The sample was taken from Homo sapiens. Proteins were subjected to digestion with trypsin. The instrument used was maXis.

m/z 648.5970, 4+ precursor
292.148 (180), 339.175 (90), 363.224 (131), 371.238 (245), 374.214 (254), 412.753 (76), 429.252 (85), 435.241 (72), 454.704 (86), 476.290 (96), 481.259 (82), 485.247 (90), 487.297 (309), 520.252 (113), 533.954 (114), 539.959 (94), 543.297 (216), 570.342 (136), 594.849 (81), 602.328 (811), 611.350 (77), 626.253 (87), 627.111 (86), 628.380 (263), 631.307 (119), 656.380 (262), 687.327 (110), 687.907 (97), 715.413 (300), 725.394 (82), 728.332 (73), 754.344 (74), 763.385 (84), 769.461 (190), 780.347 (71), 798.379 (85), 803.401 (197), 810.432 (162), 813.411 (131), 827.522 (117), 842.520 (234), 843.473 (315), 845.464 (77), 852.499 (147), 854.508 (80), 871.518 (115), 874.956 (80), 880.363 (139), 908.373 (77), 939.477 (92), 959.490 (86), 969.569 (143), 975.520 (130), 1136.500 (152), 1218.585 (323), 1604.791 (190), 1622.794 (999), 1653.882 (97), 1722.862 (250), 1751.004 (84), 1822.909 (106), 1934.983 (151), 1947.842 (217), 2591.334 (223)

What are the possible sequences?
PGKPYILTVPGHLDEMQLDIQAR [99%]

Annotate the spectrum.
374.214 = y3 | 476.290 = b9-H2O++ | 487.297 = y4 | 520.252 = internal-PGHLD | 539.959 = b15+++ | 543.297 = b5 | 602.328 = y5 | 628.380 = a6 | 656.380 = b6 | 715.413 = y6 | 763.385 = y13++ | 769.461 = b7 | 803.401 = y14-NH3++ | 843.473 = y7 | 852.499 = b8-H2O | 874.956 = b16++ | 959.490 = y17-H2O++ | 969.569 = b9 | 1218.585 = y10 | 1604.791 = y14-H2O | 1622.794 = y14 | 1822.909 = y16

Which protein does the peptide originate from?
Complement C4-A (C4A, P0C0L4), residues 247 to 269 (not unique: other genes encoding it, 1).